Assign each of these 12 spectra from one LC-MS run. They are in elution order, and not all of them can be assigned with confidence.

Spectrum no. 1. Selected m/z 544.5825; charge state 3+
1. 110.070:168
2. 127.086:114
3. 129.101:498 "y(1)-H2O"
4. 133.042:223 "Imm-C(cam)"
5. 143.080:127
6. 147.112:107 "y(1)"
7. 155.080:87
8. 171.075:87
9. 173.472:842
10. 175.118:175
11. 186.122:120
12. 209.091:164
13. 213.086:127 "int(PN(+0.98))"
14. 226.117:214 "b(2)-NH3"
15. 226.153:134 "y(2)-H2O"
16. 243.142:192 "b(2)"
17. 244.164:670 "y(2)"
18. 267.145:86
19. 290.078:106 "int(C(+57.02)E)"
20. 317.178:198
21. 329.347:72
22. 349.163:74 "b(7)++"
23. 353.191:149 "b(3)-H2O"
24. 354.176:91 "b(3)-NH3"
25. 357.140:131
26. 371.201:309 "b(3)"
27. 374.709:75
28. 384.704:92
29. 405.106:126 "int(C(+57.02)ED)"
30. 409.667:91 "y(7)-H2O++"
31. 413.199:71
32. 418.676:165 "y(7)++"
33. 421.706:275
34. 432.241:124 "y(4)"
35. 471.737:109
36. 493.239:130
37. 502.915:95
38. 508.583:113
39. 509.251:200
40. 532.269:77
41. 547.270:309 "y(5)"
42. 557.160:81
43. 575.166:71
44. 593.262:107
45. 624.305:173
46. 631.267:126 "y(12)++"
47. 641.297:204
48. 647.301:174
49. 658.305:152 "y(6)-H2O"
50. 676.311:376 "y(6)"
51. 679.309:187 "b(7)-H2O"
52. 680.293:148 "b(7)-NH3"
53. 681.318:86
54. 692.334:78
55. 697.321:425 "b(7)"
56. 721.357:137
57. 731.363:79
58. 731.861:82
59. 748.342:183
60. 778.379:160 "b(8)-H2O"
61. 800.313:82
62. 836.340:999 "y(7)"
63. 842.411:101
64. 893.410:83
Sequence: NKQPN(+0.98)GGVC(+57.02)EDSTPK 95%
Chemical formula: C65H106N20O27S; Calculated mass: 1630.7257 Da; Explained intensity: 54%; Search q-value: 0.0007

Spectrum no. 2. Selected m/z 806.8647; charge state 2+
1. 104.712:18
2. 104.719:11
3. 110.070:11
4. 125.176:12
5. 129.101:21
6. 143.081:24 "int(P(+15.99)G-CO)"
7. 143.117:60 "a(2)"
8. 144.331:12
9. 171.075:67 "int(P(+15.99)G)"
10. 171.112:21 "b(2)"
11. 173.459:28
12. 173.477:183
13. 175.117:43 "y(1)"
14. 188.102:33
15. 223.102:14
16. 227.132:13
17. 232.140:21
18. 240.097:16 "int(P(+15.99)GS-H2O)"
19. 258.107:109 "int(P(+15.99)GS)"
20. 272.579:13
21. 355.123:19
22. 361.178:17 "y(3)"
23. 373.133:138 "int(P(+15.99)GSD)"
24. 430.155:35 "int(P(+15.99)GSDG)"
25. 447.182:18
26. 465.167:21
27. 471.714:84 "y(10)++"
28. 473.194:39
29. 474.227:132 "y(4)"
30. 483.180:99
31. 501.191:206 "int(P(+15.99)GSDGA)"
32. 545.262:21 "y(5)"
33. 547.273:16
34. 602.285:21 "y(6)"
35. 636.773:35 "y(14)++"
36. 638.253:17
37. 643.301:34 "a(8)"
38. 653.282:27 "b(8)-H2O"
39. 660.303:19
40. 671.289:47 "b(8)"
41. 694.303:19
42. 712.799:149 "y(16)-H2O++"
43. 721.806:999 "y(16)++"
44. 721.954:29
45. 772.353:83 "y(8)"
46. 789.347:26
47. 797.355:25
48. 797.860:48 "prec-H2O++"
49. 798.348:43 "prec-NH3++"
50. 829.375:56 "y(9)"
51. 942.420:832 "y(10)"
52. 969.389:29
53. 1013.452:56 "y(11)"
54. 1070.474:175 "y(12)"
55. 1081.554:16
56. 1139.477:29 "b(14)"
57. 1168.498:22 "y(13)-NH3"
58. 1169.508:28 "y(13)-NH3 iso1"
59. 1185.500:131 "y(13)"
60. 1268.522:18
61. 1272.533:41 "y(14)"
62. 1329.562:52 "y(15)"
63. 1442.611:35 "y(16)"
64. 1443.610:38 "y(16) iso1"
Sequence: GLP(+15.99)GSDGAP(+15.99)GP(+15.99)GGAP(+15.99)GER 75%

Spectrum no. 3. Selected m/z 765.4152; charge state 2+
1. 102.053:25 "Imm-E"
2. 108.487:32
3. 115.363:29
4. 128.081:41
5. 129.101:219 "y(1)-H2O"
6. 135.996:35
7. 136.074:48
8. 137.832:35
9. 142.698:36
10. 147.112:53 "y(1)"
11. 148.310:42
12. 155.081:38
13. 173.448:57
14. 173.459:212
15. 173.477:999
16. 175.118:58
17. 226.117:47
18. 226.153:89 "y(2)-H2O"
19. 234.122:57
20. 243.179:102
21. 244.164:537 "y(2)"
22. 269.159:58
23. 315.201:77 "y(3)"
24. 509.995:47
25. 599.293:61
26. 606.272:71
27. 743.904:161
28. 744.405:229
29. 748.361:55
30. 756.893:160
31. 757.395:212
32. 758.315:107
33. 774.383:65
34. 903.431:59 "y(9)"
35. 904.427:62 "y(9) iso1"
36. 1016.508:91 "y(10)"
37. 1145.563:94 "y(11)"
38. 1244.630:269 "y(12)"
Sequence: KRVELEEASTAAPK via the M+1 peak 90%
Chemical formula: C65H113N19O23; Calculated mass: 1527.8257 Da; Explained intensity: 34%; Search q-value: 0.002

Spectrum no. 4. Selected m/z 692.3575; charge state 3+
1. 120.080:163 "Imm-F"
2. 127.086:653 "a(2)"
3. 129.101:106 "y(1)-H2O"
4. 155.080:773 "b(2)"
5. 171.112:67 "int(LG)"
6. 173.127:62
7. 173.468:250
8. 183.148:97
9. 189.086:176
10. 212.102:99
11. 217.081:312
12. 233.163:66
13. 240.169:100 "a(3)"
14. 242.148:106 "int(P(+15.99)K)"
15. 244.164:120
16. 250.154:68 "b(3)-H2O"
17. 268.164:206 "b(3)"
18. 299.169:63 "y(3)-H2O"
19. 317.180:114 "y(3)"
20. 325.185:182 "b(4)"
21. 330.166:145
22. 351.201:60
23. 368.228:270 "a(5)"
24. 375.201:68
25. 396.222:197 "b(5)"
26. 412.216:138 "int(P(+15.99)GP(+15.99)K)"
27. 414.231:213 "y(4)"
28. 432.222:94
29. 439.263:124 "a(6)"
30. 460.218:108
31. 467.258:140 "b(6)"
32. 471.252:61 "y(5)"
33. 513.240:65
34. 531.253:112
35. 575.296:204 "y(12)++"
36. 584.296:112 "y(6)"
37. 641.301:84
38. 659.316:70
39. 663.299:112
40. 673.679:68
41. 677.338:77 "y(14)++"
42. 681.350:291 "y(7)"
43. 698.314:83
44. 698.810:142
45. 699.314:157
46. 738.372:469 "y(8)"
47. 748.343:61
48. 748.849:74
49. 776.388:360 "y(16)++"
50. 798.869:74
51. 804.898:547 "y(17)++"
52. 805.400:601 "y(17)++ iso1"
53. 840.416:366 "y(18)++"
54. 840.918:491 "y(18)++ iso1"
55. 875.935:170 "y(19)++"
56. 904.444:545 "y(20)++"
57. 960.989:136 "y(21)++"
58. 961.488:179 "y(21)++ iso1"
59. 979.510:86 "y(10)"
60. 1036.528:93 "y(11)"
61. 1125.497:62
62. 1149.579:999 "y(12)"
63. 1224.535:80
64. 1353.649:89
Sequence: GPLGAAGPTGFP(+15.99)GP(+15.99)KGPP(+15.99)GPP(+15.99)GK 75%

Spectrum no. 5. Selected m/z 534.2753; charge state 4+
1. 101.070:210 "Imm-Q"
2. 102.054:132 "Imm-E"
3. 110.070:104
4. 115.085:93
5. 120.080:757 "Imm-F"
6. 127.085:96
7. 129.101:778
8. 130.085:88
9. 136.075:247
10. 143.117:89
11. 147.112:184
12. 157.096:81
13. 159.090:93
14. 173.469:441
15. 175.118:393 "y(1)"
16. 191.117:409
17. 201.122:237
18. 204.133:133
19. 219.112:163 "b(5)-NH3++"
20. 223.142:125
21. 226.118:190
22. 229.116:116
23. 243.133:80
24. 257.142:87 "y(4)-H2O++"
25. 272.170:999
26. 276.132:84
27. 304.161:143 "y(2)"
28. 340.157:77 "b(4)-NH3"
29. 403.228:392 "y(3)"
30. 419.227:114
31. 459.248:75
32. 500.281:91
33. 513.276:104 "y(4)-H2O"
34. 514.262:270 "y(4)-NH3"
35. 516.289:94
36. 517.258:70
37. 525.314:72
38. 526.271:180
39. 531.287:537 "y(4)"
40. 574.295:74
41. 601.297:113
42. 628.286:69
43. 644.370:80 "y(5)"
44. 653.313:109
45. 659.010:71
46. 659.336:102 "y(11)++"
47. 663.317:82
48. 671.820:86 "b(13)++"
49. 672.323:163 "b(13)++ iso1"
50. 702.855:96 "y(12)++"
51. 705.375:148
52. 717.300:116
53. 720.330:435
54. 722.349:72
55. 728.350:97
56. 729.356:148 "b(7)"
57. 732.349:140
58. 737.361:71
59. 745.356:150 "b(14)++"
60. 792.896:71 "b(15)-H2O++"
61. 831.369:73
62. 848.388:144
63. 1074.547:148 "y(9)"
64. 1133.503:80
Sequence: GGNKPFQSDKPEGFLQVER via the M+1 peak 99%
Chemical formula: C94H145N27O30; Calculated mass: 2132.0651 Da; Explained intensity: 37%; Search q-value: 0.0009; From protein: Nucleosome assembly 1-like 4 isoform X1 (ROHU_009206, A0A498L642)

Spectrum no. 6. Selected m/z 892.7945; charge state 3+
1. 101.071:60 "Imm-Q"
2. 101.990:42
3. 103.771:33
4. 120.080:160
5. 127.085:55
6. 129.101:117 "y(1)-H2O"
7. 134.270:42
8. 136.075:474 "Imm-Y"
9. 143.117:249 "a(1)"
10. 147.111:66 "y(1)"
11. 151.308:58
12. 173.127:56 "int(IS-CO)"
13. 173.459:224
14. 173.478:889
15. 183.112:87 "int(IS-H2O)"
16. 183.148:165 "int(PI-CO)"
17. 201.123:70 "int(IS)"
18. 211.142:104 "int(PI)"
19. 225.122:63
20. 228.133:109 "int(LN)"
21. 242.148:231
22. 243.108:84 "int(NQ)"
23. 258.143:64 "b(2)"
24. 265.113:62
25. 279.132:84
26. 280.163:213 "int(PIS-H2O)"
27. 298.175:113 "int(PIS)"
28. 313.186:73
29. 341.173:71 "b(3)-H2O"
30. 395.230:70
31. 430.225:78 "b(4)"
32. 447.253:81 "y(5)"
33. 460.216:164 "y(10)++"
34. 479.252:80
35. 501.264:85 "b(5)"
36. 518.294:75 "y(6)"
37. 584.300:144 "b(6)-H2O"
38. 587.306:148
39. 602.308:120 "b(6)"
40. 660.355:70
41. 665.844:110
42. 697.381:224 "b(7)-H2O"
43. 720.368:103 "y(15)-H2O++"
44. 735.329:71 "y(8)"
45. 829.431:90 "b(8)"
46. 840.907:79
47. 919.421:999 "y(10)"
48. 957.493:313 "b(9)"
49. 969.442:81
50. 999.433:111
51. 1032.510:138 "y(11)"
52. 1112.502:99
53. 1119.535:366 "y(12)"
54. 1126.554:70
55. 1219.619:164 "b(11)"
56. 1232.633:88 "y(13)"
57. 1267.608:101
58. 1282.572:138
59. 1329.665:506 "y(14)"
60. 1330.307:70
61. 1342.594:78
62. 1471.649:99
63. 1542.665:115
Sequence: (+57.02)-LSTAATLNQYVQPISLPSGC(+57.02)AAAGTK 55%

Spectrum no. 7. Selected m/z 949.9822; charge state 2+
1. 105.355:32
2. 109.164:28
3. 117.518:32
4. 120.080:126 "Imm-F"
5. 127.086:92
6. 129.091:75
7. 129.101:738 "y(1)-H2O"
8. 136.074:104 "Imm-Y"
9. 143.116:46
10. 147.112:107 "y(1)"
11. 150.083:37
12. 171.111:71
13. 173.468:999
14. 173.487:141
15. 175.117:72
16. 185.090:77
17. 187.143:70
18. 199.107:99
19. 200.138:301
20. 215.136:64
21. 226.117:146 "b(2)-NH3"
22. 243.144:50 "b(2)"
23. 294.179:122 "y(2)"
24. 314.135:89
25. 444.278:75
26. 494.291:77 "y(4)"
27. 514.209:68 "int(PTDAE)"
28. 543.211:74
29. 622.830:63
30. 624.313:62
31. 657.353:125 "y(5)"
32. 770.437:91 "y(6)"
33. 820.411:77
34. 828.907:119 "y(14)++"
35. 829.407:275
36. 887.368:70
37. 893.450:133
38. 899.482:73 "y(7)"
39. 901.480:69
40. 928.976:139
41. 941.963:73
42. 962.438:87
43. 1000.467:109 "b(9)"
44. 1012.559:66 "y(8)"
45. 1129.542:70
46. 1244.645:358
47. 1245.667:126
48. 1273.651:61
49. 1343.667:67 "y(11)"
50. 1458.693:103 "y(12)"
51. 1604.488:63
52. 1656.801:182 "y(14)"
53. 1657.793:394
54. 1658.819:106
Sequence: (+43.01)-AKPTDAEMLEIYSLFK 85%
Chemical formula: C86H135N19O27S; Calculated mass: 1897.9496 Da; Explained intensity: 34%; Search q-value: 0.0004; From protein: Acyl-CoA-binding protein (ROHU_032498, A0A498LFM5)

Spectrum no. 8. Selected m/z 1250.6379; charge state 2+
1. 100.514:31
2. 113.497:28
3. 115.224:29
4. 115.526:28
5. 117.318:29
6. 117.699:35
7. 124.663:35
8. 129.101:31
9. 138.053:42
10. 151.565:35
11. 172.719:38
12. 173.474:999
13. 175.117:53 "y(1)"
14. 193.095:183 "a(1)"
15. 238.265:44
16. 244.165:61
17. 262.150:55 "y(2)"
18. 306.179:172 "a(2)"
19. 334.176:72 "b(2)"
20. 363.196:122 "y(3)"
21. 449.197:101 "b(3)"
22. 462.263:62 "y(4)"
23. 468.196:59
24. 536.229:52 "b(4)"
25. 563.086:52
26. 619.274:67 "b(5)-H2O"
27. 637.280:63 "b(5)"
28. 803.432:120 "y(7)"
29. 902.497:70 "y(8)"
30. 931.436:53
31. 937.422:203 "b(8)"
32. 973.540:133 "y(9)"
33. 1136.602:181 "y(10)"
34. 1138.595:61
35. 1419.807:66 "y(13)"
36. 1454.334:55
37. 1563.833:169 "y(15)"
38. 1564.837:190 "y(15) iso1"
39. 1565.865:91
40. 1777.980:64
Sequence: (+57.02)-YLDSTSNVGSGIIYAVNNIVTSR 70%

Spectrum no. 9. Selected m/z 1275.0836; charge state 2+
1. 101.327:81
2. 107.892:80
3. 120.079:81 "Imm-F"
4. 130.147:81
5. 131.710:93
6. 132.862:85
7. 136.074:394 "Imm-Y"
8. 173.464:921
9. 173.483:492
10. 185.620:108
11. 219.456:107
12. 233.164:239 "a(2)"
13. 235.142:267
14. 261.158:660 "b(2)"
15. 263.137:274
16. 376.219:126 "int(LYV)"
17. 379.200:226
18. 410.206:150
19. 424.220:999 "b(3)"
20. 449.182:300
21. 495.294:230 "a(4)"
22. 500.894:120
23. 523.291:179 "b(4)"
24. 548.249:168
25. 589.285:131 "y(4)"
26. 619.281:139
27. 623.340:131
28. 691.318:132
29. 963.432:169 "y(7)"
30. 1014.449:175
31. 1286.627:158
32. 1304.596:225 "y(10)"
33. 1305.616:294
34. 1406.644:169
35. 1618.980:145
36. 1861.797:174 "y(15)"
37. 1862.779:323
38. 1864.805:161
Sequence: FLYVYPDEDTPIMSWTWNNR via the M+2 peak 85%
Chemical formula: C119H163N27O34S; Calculated mass: 2546.1576 Da; Explained intensity: 40%; From protein: Syncollin (ROHU_020512, A0A498MYD9)

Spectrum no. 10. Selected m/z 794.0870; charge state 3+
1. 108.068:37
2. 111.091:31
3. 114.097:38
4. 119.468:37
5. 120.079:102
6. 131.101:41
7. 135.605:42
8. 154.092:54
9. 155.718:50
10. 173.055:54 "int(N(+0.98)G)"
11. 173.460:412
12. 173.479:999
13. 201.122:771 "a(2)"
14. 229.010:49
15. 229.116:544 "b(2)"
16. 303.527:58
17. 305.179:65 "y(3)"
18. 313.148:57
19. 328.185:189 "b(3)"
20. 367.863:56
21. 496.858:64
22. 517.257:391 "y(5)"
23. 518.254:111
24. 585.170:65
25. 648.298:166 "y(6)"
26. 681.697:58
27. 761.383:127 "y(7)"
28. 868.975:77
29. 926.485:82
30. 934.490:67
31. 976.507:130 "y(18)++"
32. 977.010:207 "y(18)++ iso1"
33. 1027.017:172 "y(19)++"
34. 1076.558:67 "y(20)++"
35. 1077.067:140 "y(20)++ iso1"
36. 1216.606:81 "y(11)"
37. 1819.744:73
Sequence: DIVTTN(+0.98)GVIHLIDQVLMPDSAK 80%

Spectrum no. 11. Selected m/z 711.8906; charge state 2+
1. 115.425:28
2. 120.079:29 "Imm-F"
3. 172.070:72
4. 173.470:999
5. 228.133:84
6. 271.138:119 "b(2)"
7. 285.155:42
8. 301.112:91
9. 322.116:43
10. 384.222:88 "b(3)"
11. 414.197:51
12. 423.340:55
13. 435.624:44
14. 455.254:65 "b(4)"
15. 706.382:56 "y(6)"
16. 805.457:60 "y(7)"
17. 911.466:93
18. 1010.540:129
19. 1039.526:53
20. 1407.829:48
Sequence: (+43.01)-LNLAYVANLFNK 40%

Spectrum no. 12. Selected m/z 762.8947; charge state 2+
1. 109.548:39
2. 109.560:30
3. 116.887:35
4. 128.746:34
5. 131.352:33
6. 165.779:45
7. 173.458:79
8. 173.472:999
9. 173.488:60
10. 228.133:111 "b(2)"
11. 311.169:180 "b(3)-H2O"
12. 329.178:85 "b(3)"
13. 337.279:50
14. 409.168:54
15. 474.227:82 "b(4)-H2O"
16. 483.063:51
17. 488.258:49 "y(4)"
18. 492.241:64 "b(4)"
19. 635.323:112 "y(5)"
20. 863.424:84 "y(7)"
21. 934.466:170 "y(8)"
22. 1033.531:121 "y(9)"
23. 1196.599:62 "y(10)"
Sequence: (+43.01)-ALTYVADLFNQAR 85%
Chemical formula: C68H105N19O21; Calculated mass: 1523.7732 Da; Explained intensity: 43%; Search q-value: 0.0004; From protein: Collagen alpha-6(VI) chain (H4Q32_017381, A0ABQ8LZM1)

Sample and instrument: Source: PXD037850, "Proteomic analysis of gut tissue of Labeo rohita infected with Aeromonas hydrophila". The sample derives from Labeo rohita. Experimental condition: material: intestine tissue; treatment: vehicle (PBS injection); time: 48 hours post infection. The peptides result from digestion with trypsin. MS instrument: Orbitrap Fusion | fragmentation: HCD.